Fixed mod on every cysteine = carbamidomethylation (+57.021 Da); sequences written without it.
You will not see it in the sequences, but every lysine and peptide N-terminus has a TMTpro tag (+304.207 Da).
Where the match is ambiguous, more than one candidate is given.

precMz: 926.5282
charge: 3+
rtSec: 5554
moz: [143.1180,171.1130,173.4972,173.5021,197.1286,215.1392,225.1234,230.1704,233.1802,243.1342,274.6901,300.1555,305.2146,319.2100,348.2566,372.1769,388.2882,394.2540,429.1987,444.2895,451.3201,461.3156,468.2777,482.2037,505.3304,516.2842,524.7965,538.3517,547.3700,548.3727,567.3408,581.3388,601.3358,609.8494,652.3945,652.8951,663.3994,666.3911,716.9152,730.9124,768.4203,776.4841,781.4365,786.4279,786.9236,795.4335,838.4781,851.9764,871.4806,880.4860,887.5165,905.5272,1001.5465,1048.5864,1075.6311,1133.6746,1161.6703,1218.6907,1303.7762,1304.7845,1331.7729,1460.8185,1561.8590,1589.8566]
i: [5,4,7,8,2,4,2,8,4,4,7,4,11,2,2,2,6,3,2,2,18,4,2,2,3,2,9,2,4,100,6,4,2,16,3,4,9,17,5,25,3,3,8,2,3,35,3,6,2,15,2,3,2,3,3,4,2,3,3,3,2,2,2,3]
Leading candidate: RPFTQNLGLEELGIELDPK
Conf.: very high
Other possibilities: none
Molecular formula: C113[13C]14H207N27[15N]4O37 | Precursor mass error: +0.3 ppm | Share of listed intensity explained: 79% | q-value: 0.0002 | Protein: Dihydrolipoyl dehydrogenase, mitochondrial (Dld, Q6P6R2) | Residues: 316-334 | Neutral mass: 2776.563 Da | Order taken from the database: P2-N6
Annotation: 143.12 int. LG-28 | 171.11 int. LG | 215.14 int. LE-28 | 225.12 int. LE-18 | 243.13 int. LE | 274.69 y2^2 | 300.16 int. GLE | 305.21 whole tag | 372.18 int. LEE | 429.20 int. GLEE | 451.32 y1 | 461.32 b1 | 516.28 b6-17^2 | 524.80 b6^2 | 548.37 y2 | 581.34 b7^2 | 601.34 b8-17^2 | 609.85 b8^2 | 663.40 y3 | 666.39 b9^2 | 730.91 b10^2 | 776.48 y4 | 786.43 b11-18^2 | 786.92 b11-17^2 | 795.43 b11^2 | 851.98 b12^2 | 871.48 b13-18^2 | 880.49 b13^2 | 887.52 y5-18 | 905.53 y5 | 1001.55 b15^2 | 1048.59 b6 | 1075.63 y7 | 1133.67 a7 | 1161.67 b7 | 1218.69 b8 | 1303.78 a9 | 1304.78 a9 M+1 | 1331.77 b9 | 1460.82 b10 | 1561.86 a11 | 1589.86 b11

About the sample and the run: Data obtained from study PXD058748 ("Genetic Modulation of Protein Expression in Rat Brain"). The biological source of the sample is Rattus norvegicus. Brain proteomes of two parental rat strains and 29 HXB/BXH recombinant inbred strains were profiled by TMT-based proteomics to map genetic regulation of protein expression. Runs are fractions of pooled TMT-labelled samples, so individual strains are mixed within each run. The sample: material: whole brain. The digest was prepared with trypsin. MS instrument: Orbitrap Fusion | fragmentation: HCD.